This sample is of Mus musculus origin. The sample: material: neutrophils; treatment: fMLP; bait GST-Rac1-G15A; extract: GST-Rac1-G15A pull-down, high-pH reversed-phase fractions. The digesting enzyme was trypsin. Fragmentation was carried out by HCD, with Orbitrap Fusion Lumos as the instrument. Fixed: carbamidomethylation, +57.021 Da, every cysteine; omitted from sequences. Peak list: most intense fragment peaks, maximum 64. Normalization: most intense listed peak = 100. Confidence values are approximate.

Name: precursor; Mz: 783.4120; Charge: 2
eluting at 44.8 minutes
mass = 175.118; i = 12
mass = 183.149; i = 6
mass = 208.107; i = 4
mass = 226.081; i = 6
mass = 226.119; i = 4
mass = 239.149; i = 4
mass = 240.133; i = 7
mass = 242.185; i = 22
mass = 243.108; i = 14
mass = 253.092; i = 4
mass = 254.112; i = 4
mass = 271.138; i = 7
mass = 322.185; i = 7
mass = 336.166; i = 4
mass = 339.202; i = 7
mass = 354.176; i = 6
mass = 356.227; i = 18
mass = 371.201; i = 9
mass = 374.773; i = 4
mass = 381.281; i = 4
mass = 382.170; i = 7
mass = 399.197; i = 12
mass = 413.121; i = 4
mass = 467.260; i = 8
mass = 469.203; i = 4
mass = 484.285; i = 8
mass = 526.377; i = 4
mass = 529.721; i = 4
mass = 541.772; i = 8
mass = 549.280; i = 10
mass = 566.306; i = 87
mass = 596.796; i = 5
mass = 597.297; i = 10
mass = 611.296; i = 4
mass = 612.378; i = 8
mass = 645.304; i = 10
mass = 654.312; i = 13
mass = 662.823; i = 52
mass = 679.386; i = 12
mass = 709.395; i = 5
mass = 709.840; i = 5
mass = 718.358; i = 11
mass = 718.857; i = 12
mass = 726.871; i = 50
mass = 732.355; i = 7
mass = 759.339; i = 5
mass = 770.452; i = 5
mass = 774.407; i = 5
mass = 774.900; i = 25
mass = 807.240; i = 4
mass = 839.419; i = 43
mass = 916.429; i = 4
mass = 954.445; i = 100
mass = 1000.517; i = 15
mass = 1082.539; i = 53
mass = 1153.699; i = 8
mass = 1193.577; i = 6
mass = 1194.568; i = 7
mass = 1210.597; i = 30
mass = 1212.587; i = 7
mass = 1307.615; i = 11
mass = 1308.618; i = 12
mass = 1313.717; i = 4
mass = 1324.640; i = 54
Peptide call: IKNQKDCIPFFR
Estimated confidence: 0.99
Theoretical neutral mass: 1564.8184 Da | Intensity explained: 80% | From protein: Myeloperoxidase (Mpo, P11247) | Residues: 277-288 | Organism: Mus musculus | Precursor neutral mass: 1564.809 Da
Fragment matches:
| m/z | ion |
|---|---|
| 175.12 | y1 |
| 322.19 | y2 |
| 566.31 | y4 |
| 679.39 | y5 |
| 839.42 | y6 |
| 954.45 | y7 |
| 1082.54 | y8 |
| 541.77 | y8²⁺ |
| 1210.60 | y9 |
| 1324.64 | y10 |
| 662.82 | y10²⁺ |
| 726.87 | y11²⁺ |
| 242.19 | b2 |
| 356.23 | b3 |
| 484.29 | b4 |
| 612.38 | b5 |
| 1000.52 | b8 |
| 549.28 | y4-NH3 |
| 1193.58 | y9-NH3 |
| 596.80 | y9-H2O²⁺ |
| 1307.62 | y10-NH3 |
| 654.31 | y10-NH3²⁺ |
| 718.36 | y11-NH3²⁺ |
| 339.20 | b3-NH3 |
| 467.26 | b4-NH3 |
| 709.40 | b6-H2O |
| 774.41 | precursor-H2O²⁺ |
| 774.90 | precursor-NH3²⁺ |
| 243.11 | NQ internal |
| 371.20 | KNQ internal |
| 718.86 | y11-NH3²⁺ 13C |
| 1308.62 | y10-NH3 13C |